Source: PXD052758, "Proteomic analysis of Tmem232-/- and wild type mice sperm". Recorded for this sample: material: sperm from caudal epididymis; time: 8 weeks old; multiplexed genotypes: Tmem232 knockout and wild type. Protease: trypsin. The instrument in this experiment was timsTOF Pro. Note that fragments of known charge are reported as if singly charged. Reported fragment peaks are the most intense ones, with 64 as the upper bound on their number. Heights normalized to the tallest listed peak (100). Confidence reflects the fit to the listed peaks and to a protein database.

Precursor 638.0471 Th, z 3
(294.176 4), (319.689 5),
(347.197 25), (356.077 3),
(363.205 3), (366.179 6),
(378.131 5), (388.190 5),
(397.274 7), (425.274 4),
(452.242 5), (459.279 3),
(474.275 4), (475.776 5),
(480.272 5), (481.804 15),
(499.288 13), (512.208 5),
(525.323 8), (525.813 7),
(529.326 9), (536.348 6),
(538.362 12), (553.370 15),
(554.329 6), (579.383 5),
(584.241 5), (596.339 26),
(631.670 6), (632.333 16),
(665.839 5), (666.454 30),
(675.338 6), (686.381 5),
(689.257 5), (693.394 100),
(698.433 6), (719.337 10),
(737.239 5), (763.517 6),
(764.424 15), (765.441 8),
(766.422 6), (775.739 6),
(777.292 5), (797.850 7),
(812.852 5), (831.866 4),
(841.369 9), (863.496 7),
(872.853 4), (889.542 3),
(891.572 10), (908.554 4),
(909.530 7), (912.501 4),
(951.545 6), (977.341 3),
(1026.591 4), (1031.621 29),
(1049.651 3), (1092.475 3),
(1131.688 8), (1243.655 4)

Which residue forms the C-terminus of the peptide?
Residue: lysine (K).

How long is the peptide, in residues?
19 amino acid residues.

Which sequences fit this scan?
KLPTLLPQASVAPPPPASK (confidence 99%)

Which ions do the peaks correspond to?
y7 2+: 347.197
APPP internal: 363.205
LPTL internal: 425.274
y10 2+: 475.776
b9 2+: 481.804
y5: 499.288
b10 2+: 525.323
b5-NH3: 536.348
b5: 553.370
y6: 596.339
b6: 666.454
y7: 693.394
b14-H2O 2+: 698.433
b7: 763.517
y8: 764.424
y9: 863.496
b8: 891.572
b10-H2O: 1031.621
b10: 1049.651
b11-NH3: 1131.688